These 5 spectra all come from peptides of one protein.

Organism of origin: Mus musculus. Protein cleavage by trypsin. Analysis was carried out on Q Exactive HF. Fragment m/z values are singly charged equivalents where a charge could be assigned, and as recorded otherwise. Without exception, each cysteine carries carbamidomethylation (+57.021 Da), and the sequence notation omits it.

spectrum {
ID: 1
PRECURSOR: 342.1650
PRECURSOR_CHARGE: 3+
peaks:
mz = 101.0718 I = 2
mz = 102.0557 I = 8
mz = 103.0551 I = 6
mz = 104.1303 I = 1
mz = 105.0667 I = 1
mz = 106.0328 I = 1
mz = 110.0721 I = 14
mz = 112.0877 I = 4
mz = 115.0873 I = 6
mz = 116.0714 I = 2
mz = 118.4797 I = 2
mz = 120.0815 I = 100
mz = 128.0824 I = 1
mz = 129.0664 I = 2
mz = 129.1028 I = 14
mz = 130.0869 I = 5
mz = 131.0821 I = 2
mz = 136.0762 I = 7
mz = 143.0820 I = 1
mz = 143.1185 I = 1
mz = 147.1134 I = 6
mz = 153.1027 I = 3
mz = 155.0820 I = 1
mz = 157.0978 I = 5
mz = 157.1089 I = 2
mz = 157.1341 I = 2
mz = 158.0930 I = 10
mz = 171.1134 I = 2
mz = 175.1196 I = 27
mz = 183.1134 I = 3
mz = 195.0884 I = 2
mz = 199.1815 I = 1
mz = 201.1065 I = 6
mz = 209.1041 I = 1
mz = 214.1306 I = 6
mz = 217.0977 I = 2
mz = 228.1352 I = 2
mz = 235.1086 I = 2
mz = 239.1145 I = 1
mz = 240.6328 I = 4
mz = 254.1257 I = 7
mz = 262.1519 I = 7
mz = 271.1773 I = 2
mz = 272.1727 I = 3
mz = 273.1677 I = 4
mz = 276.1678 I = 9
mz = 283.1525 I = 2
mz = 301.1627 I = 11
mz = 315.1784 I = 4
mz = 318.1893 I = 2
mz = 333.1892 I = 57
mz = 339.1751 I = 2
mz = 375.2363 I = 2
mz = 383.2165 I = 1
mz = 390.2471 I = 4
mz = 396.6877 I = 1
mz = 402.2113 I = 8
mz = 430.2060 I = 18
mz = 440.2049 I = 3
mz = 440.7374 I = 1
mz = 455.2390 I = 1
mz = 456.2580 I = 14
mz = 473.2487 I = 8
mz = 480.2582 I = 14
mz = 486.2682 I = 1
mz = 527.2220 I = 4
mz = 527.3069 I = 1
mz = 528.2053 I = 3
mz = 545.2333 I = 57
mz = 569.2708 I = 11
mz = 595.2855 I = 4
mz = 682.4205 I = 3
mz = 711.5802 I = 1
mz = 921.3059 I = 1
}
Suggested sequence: RGSEDFGTR
How sure: 99%
Close rivals: none close
Peaks accounted for:
102.0557: Imm-E
112.0877: Imm-R-NH3
120.0815: Imm-F
157.1089: y1-H2O
158.0930: y1-NH3
175.1196: y1
214.1306: b2
240.6328: y4 2+
273.1677: a3
276.1678: y2
283.1525: b3-H2O
301.1627: b3
315.1784: y3-H2O
333.1892: y3
402.2113: a4
430.2060: b4
480.2582: y4
527.2220: b5-H2O
528.2053: b5-NH3
545.2333: b5
595.2855: y5

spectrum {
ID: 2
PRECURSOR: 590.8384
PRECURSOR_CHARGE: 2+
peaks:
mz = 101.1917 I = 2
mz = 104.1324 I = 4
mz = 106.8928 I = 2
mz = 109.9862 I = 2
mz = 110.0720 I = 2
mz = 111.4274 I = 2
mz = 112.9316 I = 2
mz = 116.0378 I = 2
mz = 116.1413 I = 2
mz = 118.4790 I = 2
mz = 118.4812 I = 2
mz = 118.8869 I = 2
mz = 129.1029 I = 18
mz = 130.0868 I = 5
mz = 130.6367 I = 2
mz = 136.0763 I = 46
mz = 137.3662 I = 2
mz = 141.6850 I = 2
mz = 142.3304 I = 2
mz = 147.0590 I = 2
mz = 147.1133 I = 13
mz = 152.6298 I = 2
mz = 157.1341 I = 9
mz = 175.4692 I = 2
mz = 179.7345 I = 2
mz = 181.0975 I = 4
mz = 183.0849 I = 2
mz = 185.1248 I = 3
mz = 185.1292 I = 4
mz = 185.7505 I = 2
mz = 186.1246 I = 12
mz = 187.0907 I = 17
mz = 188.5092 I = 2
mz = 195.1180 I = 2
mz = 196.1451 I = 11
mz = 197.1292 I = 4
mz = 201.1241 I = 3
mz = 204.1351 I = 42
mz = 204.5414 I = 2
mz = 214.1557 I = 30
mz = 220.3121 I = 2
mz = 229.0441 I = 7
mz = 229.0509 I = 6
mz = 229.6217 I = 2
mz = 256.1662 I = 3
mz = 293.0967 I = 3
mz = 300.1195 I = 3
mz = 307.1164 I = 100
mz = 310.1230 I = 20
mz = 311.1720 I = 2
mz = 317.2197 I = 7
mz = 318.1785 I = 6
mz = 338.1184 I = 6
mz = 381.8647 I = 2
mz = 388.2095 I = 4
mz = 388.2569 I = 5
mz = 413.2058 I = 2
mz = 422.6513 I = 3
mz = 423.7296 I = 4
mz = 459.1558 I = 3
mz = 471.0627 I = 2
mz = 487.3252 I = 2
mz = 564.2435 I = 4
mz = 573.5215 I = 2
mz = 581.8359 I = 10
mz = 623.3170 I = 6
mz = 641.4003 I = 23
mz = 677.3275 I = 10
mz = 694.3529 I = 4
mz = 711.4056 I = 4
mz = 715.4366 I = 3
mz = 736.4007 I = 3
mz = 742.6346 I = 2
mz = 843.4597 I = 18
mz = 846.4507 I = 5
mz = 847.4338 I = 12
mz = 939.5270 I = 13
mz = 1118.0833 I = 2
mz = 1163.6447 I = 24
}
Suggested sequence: QISHDLVAIGK
How sure: 99%
Close rivals: none close
Peaks accounted for:
110.0720: Imm-H
129.1029: y1-H2O
130.0868: y1-NH3
147.1133: y1
186.1246: y2-H2O
204.1351: y2
214.1557: a2
311.1720: b3-H2O
317.2197: y3
388.2095: b7-H2O 2+
388.2569: y4
423.7296: b8-H2O 2+
487.3252: y5
564.2435: b5-NH3
581.8359: precursor-H2O 2+
677.3275: b6-NH3
694.3529: b6
715.4366: y7
846.4507: b8-H2O
847.4338: b8-NH3
939.5270: y9

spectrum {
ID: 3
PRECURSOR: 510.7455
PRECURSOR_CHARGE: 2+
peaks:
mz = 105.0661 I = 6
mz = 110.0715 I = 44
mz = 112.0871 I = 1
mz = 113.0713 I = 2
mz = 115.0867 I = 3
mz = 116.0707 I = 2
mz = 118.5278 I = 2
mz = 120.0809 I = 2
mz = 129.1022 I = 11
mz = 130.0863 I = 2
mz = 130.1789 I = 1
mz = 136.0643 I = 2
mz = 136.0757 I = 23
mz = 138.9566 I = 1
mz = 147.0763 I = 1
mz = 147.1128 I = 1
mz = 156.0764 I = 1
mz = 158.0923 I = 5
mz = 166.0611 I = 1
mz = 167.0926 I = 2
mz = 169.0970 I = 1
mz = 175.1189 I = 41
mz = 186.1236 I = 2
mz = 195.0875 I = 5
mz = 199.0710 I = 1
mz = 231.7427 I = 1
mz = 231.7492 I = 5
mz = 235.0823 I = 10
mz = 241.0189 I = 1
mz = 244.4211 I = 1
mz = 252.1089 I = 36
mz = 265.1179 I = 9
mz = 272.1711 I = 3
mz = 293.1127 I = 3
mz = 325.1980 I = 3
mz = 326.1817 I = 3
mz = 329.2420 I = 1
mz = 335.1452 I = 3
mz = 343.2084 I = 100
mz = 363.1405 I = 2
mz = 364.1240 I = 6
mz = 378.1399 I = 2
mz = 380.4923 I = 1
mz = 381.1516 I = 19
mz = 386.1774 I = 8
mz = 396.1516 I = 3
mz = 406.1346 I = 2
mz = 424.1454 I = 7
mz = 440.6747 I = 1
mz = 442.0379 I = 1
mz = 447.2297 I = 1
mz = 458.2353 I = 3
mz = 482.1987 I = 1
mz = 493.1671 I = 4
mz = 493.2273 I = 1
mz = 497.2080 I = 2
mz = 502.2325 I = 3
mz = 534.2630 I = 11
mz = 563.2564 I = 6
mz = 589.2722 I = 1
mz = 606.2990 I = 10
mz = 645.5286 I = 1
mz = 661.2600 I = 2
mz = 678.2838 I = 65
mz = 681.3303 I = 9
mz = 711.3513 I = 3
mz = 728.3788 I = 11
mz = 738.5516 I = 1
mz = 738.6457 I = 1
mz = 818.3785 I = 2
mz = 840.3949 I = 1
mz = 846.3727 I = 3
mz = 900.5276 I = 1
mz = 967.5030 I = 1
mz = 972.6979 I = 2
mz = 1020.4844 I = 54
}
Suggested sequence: YENRDPAR
How sure: 90%
Close rivals: none close
Peaks accounted for:
112.0871: Imm-R-NH3
136.0757: Imm-Y
158.0923: y1-NH3
169.0970: internal-PA
175.1189: y1
265.1179: a2
293.1127: b2
325.1980: y3-H2O
326.1817: y3-NH3
343.2084: y3
386.1774: internal-NRD
458.2353: y4
502.2325: precursor-NH3 2+
563.2564: b4
661.2600: b5-NH3
678.2838: b5
711.3513: y6-NH3
728.3788: y6
818.3785: a7
840.3949: y7-NH3
846.3727: b7
1020.4844: precursor

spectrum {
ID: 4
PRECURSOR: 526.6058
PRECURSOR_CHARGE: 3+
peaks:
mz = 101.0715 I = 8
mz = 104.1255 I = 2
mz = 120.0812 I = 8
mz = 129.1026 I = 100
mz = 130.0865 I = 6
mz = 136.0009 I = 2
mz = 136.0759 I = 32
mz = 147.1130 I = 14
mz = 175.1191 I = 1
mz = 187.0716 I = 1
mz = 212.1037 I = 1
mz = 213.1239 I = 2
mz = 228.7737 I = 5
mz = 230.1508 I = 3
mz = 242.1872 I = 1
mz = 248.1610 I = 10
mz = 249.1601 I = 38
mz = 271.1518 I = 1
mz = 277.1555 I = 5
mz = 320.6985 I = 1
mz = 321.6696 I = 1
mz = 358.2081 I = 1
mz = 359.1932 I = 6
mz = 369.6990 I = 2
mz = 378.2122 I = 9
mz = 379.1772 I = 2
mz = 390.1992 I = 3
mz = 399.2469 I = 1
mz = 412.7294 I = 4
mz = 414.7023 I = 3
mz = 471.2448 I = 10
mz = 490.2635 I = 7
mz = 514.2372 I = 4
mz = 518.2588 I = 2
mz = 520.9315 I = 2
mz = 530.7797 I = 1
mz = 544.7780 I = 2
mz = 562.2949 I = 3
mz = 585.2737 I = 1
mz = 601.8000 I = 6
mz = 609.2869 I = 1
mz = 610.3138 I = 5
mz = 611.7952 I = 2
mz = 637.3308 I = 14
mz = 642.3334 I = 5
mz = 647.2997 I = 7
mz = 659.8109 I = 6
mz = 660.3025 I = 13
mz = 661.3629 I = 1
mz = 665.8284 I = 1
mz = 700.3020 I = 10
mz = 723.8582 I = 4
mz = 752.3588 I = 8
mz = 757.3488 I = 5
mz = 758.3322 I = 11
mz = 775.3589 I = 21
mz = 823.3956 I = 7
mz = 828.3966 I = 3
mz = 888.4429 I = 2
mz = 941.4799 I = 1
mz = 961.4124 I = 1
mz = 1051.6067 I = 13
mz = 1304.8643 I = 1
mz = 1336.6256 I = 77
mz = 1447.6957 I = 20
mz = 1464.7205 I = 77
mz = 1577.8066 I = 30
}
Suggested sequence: IKNRQDADFNQTK
How sure: 99%
Close rivals: none close
Peaks accounted for:
101.0715: Imm-Q
120.0812: Imm-F
129.1026: y1-H2O
130.0865: y1-NH3
147.1130: y1
187.0716: internal-DA
230.1508: y2-H2O
242.1872: b2
248.1610: y2
271.1518: internal-NR
320.6985: b5 2+
358.2081: y3-H2O
359.1932: y3-NH3
369.6990: b6-NH3 2+
378.2122: b6 2+
399.2469: internal-KNR
471.2448: b8 2+
490.2635: y4
514.2372: internal-NRQD
520.9315: precursor-NH3 3+
544.7780: b9 2+
601.8000: b10 2+
611.7952: y10 2+
637.3308: y5
659.8109: y11-H2O 2+
660.3025: y11-NH3 2+
665.8284: b11 2+
723.8582: y12-H2O 2+
752.3588: y6
823.3956: y7
941.4799: b8
1336.6256: y11
1447.6957: y12-NH3
1464.7205: y12
1577.8066: precursor

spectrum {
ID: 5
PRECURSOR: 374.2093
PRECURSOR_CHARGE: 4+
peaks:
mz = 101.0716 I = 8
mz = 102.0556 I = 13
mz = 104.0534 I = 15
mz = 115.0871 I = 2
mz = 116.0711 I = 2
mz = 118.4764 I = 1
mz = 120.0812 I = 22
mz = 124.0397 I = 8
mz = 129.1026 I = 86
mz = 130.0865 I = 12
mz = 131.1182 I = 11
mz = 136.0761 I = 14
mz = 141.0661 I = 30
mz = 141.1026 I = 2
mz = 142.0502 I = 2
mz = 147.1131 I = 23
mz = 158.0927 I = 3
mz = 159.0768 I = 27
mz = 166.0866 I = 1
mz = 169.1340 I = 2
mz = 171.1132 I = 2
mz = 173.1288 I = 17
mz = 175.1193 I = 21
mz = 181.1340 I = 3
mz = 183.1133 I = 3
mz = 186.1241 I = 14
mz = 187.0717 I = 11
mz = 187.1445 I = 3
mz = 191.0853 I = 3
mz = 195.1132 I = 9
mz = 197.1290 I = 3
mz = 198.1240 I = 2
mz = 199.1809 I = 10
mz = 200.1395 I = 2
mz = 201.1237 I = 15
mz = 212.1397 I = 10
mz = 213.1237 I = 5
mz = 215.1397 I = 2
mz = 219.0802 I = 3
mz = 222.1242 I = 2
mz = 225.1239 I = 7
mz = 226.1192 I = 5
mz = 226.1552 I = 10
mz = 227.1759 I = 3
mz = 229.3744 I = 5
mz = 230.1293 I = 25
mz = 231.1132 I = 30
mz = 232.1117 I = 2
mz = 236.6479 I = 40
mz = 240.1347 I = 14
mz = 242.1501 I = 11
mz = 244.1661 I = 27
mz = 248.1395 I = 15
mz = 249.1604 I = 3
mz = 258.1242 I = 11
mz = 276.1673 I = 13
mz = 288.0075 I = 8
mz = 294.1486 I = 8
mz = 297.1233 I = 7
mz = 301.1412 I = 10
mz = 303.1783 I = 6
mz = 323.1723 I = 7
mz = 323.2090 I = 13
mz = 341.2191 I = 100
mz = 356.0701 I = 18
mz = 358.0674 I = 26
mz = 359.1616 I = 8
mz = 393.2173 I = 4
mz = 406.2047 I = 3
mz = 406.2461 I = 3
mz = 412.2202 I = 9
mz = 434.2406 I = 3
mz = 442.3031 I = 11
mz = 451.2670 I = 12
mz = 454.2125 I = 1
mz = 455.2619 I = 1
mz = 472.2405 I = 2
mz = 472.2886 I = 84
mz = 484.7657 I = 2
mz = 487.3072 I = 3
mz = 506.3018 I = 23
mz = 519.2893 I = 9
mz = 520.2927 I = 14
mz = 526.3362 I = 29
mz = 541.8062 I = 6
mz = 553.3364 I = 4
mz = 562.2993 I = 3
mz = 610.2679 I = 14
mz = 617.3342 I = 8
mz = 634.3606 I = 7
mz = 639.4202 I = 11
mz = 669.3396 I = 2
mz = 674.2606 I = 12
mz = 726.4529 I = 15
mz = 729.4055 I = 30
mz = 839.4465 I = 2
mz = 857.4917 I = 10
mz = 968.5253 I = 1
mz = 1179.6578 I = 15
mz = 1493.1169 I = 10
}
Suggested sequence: GEKPPQMSLGKPPK
How sure: 99%
Close rivals: none close
Peaks accounted for:
101.0716: Imm-Q
102.0556: Imm-E
104.0534: Imm-M
129.1026: y1-H2O
130.0865: y1-NH3
147.1131: y1
159.0768: a2
171.1132: y3 2+
187.0717: b2
226.1552: y2-H2O
244.1661: y2
323.1723: internal-PPQ
323.2090: y3-H2O
341.2191: y3
412.2202: b4
451.2670: internal-KPPQ
454.2125: internal-PPQM
484.7657: y9-NH3 2+
526.3362: y5
541.8062: y10 2+
639.4202: y6
726.4529: y7
857.4917: y8
968.5253: y9-NH3
1179.6578: y11

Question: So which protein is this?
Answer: BCLAF1 and THRAP3 family member 3 (Bclaf3, A2AG58).

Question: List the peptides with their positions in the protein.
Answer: GEKPPQMSLGKPPK (153-166), RGSEDFGTR (208-216), YENRDPAR (245-252), QISHDLVAIGK (449-459), IKNRQDADFNQTK (515-527).

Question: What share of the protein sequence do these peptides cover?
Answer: Out of 752 residues, 55; that is 7%.